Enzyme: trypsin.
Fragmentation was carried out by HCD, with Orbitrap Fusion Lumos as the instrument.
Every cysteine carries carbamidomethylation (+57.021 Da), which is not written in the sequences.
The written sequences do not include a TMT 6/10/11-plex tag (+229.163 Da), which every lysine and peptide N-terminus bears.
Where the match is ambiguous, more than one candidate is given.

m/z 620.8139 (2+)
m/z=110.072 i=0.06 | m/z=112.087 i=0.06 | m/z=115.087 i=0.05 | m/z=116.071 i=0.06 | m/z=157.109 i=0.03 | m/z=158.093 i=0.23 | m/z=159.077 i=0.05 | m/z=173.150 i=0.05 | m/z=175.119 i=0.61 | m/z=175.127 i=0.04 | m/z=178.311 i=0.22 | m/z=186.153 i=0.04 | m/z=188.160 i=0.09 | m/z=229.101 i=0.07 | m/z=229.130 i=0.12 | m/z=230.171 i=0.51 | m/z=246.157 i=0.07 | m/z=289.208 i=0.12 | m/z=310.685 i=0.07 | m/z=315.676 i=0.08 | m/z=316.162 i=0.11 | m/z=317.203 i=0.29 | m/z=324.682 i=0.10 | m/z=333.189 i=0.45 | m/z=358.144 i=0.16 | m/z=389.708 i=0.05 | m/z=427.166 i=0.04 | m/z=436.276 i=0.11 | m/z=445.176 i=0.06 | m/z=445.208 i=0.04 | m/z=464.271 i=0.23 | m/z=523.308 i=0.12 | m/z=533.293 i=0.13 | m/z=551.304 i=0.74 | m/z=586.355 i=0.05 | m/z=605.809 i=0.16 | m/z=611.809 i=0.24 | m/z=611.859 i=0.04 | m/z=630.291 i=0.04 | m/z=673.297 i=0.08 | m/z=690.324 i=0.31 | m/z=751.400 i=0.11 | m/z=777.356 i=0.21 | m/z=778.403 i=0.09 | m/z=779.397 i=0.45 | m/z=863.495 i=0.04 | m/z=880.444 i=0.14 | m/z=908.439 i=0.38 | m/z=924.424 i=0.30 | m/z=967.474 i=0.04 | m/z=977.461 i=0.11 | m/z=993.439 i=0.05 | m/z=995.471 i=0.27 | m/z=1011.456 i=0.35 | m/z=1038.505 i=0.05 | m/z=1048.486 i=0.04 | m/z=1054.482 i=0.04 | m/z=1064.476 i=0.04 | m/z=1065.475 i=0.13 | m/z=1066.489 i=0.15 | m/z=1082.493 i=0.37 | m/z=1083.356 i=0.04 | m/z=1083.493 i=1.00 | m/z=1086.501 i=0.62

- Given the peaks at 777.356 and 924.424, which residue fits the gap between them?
  The separation is 147.068, consistent with phenylalanine (F) at residue mass 147.068.

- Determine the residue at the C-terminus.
  R (arginine).

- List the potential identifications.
  - SFSPMESAR - secure

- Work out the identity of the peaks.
  551.30  b3
175.12  y1
230.17  cleaved tag
333.19  y3
779.40  b5
908.44  b6
690.32  y6
924.42  y8
317.20  b1
995.47  b7
611.81  precursor-H2O^2
464.27  b2
158.09  y1-NH3
777.36  y7
358.14  PME internal
880.44  a6
533.29  b3-H2O
289.21  a1
523.31  a3
229.13  y2-NH3
316.16  y3-NH3
436.28  a2
751.40  a5
977.46  b7-H2O
673.30  y6-NH3
229.10  PM internal
246.16  y2
445.18  SPME internal
112.09  immonium R-NH3
159.08  SA internal
967.47  a7
445.21  y4-NH3
157.11  y1-H2O

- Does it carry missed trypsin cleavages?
  The peptide contains none.

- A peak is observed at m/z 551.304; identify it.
  Ion: b3. m/z: 551.304. Corresponds to the first 3 residues (SFS), charge 1+.

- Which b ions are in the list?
  b1, b2, b3, b5, b6 and b7.